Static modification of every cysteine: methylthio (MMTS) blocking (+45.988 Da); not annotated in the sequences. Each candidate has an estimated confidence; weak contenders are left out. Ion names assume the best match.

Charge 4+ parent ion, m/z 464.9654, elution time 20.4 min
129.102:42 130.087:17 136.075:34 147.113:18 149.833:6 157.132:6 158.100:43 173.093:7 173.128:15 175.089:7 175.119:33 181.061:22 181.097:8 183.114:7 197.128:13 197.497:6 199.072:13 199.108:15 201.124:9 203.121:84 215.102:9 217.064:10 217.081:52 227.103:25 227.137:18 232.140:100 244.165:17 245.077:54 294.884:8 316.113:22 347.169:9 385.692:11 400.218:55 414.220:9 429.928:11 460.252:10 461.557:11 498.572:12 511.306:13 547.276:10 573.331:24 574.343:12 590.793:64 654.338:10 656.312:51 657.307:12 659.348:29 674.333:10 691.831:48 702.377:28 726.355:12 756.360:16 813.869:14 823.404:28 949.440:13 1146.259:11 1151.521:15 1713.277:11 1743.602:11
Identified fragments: {"y1": 175.12, "y2": 232.14, "y3": 347.17, "y4": 460.25, "y6": 726.36, "y7": 823.40, "y9 2+": 547.28, "y10 2+": 590.79, "y11 2+": 656.31, "y12 2+": 691.83, "y12 3+": 461.56, "y13 2+": 756.36, "y14 2+": 813.87, "a2": 203.12, "internal DEA": 316.11}
Best candidate: MVDEAMSNRPHEIDGR
Probability: 99%
Chemical formula: C74H121N25O27S2
Theoretical neutral mass: 1855.8305 Da
Precursor mass error: +1.1 ppm
Intensity explained: 40%
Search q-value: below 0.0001
Protein match: Heterogeneous nuclear ribonucleoprotein 87F-like (LOC103505471, A0A3Q0IPY7)
Protein positions: 70-85
Organism: Diaphorina citri
Measured neutral mass: 1855.832 Da

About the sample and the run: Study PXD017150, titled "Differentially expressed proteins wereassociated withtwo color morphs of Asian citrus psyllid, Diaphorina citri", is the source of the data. Sampled organism(s): Diaphorina citri. Enzyme used for proteolysis: trypsin. Spectra from Q Exactive.